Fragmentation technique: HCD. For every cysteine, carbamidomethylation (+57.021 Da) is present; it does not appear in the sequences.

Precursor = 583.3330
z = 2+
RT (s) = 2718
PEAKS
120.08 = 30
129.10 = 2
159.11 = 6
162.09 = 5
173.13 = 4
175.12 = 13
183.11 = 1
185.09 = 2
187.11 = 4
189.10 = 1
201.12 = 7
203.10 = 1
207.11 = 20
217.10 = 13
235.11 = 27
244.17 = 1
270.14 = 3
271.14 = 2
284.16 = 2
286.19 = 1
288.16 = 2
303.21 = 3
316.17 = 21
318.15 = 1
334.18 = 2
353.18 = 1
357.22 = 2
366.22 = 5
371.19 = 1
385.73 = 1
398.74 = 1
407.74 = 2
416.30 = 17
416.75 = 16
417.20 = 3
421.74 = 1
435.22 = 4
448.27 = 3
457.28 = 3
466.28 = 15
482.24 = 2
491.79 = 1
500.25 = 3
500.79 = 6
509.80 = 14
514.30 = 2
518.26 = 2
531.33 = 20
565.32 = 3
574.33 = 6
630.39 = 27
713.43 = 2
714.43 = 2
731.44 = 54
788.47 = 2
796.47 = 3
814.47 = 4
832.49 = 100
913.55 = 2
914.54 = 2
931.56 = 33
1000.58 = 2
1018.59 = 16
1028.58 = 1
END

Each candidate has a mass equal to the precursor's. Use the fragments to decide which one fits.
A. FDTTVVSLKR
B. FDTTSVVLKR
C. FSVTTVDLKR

Pick C, FSVTTVDLKR.

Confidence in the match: 0.99
Identified fragments:
175.12  y1
303.21  y2
416.30  y3
531.33  y4
630.39  y5
731.44  y6
366.22  y6²⁺
832.49  y7
416.75  y7²⁺
931.56  y8
466.28  y8²⁺
1018.59  y9
509.80  y9²⁺
235.11  b2
334.18  b3
435.22  b4
286.19  y2-NH3
514.30  y4-NH3
713.43  y6-H2O
357.22  y6-H2O²⁺
814.47  y7-H2O
407.74  y7-H2O²⁺
913.55  y8-H2O
914.54  y8-NH3
457.28  y8-H2O²⁺
1000.58  y9-H2O
500.79  y9-H2O²⁺
217.10  b2-H2O
316.17  b3-H2O
518.26  b5-H2O
207.11  a2
574.33  parent-H2O²⁺
159.11  internal SV-CO
173.13  internal VT-CO
183.11  internal VT-H2O
185.09  internal TT-H2O
187.11  internal SV
201.12  internal VT
203.10  internal TT
270.14  internal SVT-H2O
288.16  internal SVT
417.20  internal TTVD
120.08  immonium F